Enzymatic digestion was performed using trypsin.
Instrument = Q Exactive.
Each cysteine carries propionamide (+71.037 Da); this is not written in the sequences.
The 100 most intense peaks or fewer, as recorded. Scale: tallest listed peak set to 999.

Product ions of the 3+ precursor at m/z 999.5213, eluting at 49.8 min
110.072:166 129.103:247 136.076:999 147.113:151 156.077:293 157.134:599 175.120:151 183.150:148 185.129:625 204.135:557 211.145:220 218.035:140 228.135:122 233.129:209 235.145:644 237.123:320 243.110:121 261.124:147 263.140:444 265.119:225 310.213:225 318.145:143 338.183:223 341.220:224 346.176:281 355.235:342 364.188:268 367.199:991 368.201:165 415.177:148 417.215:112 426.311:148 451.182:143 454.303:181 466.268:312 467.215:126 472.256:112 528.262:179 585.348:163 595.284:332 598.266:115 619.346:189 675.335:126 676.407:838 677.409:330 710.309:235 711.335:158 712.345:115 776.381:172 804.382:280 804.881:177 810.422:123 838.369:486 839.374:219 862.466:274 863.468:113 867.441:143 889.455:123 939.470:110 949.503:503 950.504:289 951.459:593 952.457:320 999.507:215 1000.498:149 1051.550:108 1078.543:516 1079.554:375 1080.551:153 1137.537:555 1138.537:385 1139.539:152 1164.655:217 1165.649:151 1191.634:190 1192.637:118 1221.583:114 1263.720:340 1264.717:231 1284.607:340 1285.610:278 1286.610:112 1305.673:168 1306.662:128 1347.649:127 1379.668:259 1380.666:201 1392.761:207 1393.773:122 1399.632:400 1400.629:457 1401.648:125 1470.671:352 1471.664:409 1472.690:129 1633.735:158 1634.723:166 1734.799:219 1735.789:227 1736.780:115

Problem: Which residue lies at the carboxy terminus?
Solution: Lysine (K).

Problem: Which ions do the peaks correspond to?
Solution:
y1+ +K: 147.113
y2+ +G: 204.135
y3+ +Y: 367.199
y4+ +V: 466.268
y6+ +PL: 676.407
y8+ +GE: 862.466
y9+ +S: 949.503
y10+ +E: 1078.543
y11+ +L: 1191.634
y12+ +N: 1305.673
b2+ +AI: 185.129
b4+ +IG: 355.235
b5+ +V: 454.303
b6+ +M: 585.348
b11+: 1164.655
b12+ +V: 1263.720
b13+ +E: 1392.761
y1-H2O+: 129.103
a2+: 157.134
a5+: 426.311
internal-PLV: 310.213
internal-SHL: 338.183
H immonium: 110.072
Y immonium: 136.076
y3+ 13C: 368.201
y6+ 13C: 677.409
y8+ 13C: 863.468
y9+ 13C: 950.504
y10+ 13C: 1079.554
y10+ 13C2: 1080.551
b11+ 13C: 1165.649
y11+ 13C: 1192.637
b12+ 13C: 1264.717
b13+ 13C: 1393.773

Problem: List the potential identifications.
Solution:
  AIIGVMIESHLVEGNQNLESGEPLVYGK, 99%

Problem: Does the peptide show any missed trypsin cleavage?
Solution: None present.